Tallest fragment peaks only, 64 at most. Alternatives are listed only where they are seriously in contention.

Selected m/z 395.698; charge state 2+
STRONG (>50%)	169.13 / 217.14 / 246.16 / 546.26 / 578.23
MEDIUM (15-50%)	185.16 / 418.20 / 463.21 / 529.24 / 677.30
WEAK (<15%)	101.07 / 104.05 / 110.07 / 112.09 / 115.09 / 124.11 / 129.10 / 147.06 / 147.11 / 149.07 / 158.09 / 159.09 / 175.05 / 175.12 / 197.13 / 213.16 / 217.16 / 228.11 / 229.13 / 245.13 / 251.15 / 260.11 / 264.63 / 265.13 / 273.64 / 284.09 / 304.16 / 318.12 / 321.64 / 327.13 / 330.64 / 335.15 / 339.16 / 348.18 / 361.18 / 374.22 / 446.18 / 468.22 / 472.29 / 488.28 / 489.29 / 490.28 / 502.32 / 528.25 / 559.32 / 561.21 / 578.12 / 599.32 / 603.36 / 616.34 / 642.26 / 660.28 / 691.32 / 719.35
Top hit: LMQGDAR
Confidence: very high, 99%
Formula: C31H55N11O11S | Calculated monoisotopic mass: 789.3803 Da | Bond coverage: 6 of 6 | Protein match: Valine--tRNA ligase (valS, B2UMS7) | Position in protein: 595-601 | Organism: Akkermansia muciniphila | Measured neutral mass: 789.381 Da
Peak annotations: y1 at 175.12, y2 at 246.16, y3 at 361.18, y4 at 418.20, y5 at 546.26, y5++ at 273.64, y6 at 677.30, y6++ at 339.16, b2 at 245.13, y1-NH3 at 158.09, y2-NH3 at 229.13, y5-H2O at 528.25, y5-NH3 at 529.24, y5-H2O++ at 264.63, y6-NH3 at 660.28, y6-NH3++ at 330.64, a2 at 217.14, int MQ at 260.11, immonium Q at 101.07, immonium M at 104.05, immonium R-NH3 at 112.09

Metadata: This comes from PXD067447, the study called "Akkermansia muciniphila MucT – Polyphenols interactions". The sample is from Akkermansia muciniphila ATCC BAA-835. The protease used was trypsin. Instrument and fragmentation method: Orbitrap Exploris 480, HCD.